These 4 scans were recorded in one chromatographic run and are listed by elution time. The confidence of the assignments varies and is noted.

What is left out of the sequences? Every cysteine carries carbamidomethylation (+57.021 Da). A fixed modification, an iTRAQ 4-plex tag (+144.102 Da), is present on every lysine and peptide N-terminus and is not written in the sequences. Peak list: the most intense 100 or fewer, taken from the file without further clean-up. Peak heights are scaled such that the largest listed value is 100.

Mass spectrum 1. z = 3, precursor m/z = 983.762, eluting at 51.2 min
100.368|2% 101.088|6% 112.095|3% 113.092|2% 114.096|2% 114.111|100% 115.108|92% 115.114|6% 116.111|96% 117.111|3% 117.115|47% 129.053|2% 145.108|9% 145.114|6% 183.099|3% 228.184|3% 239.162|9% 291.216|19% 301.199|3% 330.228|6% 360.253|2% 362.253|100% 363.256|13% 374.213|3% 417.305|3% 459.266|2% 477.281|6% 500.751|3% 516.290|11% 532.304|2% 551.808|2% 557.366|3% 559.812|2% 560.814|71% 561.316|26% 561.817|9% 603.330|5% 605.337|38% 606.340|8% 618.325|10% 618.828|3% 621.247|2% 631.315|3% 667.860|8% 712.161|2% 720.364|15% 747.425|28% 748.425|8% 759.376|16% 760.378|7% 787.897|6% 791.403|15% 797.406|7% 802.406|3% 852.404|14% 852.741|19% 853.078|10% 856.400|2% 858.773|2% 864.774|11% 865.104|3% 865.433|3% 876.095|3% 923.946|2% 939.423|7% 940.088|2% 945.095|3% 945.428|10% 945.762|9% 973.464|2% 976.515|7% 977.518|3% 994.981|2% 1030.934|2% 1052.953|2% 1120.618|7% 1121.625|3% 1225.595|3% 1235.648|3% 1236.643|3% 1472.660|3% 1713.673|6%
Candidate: LEDQERISEDPM[+15.9949]ECS[+79.9663]LGDQDAK (confidence 0.80); else LEDQERIS[+79.9663]EDPM[+15.9949]ECSLGDQDAK (confidence 0.10)
The site of the modification is ambiguous.
Peak identities (best match): 291.216 [y1], 362.253 [y2], 477.281 [y3], 605.337 [y4], 720.364 [y5], 759.376 [b5], 459.266 [y3-18], 145.108 [intact tag], 114.111 [reporter], 115.108 [reporter], 115.114 [reporter], 116.111 [reporter], 117.111 [reporter], 117.115 [reporter], 363.256 [y2 M+1], 606.340 [y4 M+1], 760.378 [b5 M+1]

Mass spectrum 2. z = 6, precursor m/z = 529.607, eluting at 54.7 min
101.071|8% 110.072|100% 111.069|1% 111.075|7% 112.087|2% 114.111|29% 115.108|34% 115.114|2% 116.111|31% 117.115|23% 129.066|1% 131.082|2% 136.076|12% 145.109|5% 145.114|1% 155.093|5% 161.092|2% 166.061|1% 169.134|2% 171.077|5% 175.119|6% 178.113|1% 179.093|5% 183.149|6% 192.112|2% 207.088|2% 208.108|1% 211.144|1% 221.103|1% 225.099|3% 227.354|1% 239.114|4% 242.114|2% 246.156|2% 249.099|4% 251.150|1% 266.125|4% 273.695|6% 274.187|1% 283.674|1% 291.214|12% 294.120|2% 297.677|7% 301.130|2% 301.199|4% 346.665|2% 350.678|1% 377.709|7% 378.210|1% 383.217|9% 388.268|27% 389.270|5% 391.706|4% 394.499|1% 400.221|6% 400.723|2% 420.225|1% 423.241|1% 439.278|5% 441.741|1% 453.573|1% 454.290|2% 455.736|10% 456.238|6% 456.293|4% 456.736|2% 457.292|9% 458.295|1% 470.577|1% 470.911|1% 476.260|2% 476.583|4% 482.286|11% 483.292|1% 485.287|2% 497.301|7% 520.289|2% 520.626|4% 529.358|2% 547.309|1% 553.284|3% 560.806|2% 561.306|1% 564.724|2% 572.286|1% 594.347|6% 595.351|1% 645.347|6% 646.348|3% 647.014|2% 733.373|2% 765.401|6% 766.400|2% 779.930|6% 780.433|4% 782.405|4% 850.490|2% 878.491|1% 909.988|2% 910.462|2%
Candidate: THVYHQPIHTSAPGSRPVGNISHS[+79.9663]PK (confidence 0.99)
Elemental formula: C131[13C]6H215N42[15N]2O41P
Peak identities: 291.214 [y1], 388.268 [y2], 346.665 [y4(2+)], 246.156 [b1], 383.217 [b2], 192.112 [b2(2+)], 482.286 [b3], 645.347 [b4], 782.405 [b5], 391.706 [b5(2+)], 910.462 [b6], 455.736 [b6(2+)], 560.806 [b8(2+)], 453.573 [b10(3+)], 274.187 [y1-17], 457.292 [y3-98], 594.347 [y4-98], 297.677 [y4-98(2+)], 779.930 [y14-98(2+)], 454.290 [a3], 183.149 [int PI-28], 207.088 [int SH-18], 211.144 [int PI], 221.103 [int HT-18], 225.099 [int SH], 239.114 [int HT], 242.114 [int PGS], 251.150 [int IH], 266.125 [int HQ], 301.130 [int YH], 476.260 [int HQPI], 101.071 [immonium Q], 110.072 [immonium H], 112.087 [immonium R-17], 136.076 [immonium Y], 145.109 [intact tag], 114.111 [reporter], 115.108 [reporter], 115.114 [reporter], 116.111 [reporter], 117.115 [reporter], 111.075 [immonium H M+1], 389.270 [y2 M+1], 456.238 [b6(2+) M+1], 456.736 [b6(2+) M+2], 458.295 [y3-98 M+1], 483.292 [b3 M+1], 561.306 [b8(2+) M+1], 595.351 [y4-98 M+1], 646.348 [b4 M+1], 780.433 [y14-98(2+) M+1]

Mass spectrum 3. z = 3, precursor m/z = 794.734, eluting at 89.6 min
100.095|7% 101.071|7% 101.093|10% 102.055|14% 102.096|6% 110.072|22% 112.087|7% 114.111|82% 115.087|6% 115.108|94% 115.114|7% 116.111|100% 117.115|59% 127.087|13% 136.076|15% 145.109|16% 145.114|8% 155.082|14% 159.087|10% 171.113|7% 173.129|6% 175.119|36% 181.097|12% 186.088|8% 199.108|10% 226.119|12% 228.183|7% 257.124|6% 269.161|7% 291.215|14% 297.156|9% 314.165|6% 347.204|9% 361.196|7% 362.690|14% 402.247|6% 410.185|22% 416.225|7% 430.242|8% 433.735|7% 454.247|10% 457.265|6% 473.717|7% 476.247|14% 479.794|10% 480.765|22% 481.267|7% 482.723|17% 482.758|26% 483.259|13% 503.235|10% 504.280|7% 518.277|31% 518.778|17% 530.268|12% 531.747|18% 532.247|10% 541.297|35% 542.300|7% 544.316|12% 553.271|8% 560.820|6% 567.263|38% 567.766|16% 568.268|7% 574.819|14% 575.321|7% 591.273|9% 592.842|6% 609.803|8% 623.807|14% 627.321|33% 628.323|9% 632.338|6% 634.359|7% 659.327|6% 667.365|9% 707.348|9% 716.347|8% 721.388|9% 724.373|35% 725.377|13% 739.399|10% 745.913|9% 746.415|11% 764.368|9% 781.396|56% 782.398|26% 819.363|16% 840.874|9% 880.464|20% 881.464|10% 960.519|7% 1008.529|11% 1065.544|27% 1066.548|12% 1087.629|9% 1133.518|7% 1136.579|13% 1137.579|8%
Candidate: RNGS[+79.9663]PTPAGALAGGAVGPPGGPGSR (confidence 0.90); else RNGSPT[+79.9663]PAGALAGGAVGPPGGPGSR (confidence 0.10)
The site of the modification is ambiguous.
Elemental formula: C94[13C]3H161N33[15N]O34P
Peak identities (best match): 175.119 [y1], 416.225 [y4], 530.268 [y6], 627.321 [y7], 314.165 [y7(2+)], 724.373 [y8], 362.690 [y8(2+)], 781.396 [y9], 880.464 [y10], 1008.529 [y12], 1065.544 [y13], 1136.579 [y14], 503.235 [b8(2+)], 531.747 [b9(2+)], 1133.518 [b10], 567.263 [b10(2+)], 623.807 [b11(2+)], 659.327 [b12(2+)], 716.347 [b14(2+)], 257.124 [y6-17(2+)], 707.348 [y8-17], 764.368 [y9-17], 541.297 [b4-98], 739.399 [b6-98], 819.363 [b6-18], 410.185 [b6-18(2+)], 454.247 [b8-98(2+)], 482.758 [b9-98(2+)], 518.277 [b10-98(2+)], 574.819 [b11-98(2+)], 667.365 [b14-98(2+)], 127.087 [int GP-28], 155.082 [int GP], 171.113 [int AV], 181.097 [int PT-18], 186.088 [int AGG], 199.108 [int PT], 226.119 [int PAG], 297.156 [int PAGA], 112.087 [immonium R-17], 145.109 [intact tag], 114.111 [reporter], 115.108 [reporter], 115.114 [reporter], 116.111 [reporter], 117.115 [reporter], 483.259 [b9-98(2+) M+1], 518.778 [b10-98(2+) M+1], 532.247 [b9(2+) M+1], 542.300 [b4-98 M+1], 567.766 [b10(2+) M+1], 568.268 [b10(2+) M+2], 575.321 [b11-98(2+) M+1], 628.323 [y7 M+1], 725.377 [y8 M+1], 782.398 [y9 M+1], 881.464 [y10 M+1], 1066.548 [y13 M+1], 1137.579 [y14 M+1]

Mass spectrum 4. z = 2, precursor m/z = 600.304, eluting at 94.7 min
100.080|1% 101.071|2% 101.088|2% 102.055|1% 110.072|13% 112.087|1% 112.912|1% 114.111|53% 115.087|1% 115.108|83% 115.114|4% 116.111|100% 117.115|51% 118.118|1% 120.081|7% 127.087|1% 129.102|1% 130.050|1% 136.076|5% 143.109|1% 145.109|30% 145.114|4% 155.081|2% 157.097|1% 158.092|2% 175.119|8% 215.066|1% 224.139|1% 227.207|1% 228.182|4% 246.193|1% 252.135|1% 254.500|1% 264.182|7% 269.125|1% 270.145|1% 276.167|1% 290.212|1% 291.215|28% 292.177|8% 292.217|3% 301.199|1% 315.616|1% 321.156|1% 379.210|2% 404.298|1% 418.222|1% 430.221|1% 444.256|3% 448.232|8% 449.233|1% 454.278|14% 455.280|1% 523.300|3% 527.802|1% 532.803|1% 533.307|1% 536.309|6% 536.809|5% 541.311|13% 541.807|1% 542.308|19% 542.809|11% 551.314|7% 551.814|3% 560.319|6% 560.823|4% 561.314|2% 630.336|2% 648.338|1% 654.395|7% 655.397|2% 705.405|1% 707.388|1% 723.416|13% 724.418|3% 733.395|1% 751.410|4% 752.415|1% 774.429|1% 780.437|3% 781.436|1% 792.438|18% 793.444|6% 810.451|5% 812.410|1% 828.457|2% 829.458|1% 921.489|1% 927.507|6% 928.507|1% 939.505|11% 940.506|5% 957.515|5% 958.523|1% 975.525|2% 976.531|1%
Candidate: FSS[+79.9663]LSYK (confidence 0.99)
Elemental formula: C47[13C]6H83N10[15N]2O17P
Peak identities: 291.215 [y1], 454.278 [y2], 541.311 [y3], 654.395 [y4], 292.177 [b1], 379.210 [b2], 523.300 [y3-18], 723.416 [y5-98], 810.451 [y6-98], 448.232 [b3-98], 561.314 [b4-98], 264.182 [a1], 551.314 [precursor-98(2+)], 120.081 [immonium F], 136.076 [immonium Y], 145.109 [intact tag], 114.111 [reporter], 115.108 [reporter], 115.114 [reporter], 116.111 [reporter], 117.115 [reporter], 118.118 [reporter M+1], 292.217 [y1 M+1], 449.233 [b3-98 M+1], 455.280 [y2 M+1], 551.814 [precursor-98(2+) M+1], 655.397 [y4 M+1], 724.418 [y5-98 M+1]

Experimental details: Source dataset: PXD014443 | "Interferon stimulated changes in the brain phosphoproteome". The specimen is from Mus musculus. Urea/thiourea lysis, reduction/alkylation, trypsin digestion, 4-plex iTRAQ labelling, phosphopeptide enrichment into single, multi and non-phosphorylated pools, offline HILIC fractionation (10 fractions), DDA on Q Exactive Plus. Enzyme: trypsin.